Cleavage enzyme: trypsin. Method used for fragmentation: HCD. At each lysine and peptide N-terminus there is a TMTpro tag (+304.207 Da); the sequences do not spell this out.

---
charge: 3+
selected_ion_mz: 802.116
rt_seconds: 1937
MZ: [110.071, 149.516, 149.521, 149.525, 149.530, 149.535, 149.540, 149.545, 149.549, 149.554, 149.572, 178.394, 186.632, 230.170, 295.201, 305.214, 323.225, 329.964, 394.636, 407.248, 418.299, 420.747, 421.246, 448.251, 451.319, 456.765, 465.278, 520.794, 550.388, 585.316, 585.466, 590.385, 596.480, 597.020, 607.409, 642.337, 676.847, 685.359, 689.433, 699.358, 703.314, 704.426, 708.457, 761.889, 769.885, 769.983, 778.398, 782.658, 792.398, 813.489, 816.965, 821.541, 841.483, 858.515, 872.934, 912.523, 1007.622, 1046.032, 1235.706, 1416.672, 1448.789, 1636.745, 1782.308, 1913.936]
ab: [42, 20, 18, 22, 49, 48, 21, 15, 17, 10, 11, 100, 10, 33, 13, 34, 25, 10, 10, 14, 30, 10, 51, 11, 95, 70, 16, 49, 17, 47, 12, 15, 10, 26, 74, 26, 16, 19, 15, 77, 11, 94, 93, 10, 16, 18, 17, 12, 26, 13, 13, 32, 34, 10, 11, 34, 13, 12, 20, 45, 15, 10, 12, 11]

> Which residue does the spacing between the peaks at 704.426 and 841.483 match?
The interval measures 137.057 and matches histidine (H), residue mass 137.059.

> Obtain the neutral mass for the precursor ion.
2403.326 Da, i.e. (m/z − 1.00728) × 3.

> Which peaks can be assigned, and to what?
{"H immonium": 110.071, "cleaved tag": 305.214, "b1": 418.299, "b5^2+": 421.246, "b6-NH3^2+": 448.251, "y1": 451.319, "b6^2+": 456.765, "b7^2+": 520.794, "y2": 550.388, "b8^2+": 585.316, "b3": 590.385, "y3": 607.409, "b10^2+": 642.337, "b11^2+": 699.358, "b4": 704.426, "y4": 708.457, "b12^2+": 792.398, "a5": 813.489, "y5": 821.541, "b5": 841.483, "b6": 912.523, "y6": 1007.622, "y9": 1235.706}

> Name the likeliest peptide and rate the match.
1) IATNHAQEGGNWLTGVK (almost certain)

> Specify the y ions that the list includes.
y1, y2, y3, y4, y5, y6 and y9.

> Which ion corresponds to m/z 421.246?
Ion: b5^2+. m/z: 421.246. Corresponds to the first 5 residues (IATNH), charge 2+.

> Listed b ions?
b1, b3, b4, b5, b6, b7, b8, b10, b11 and b12.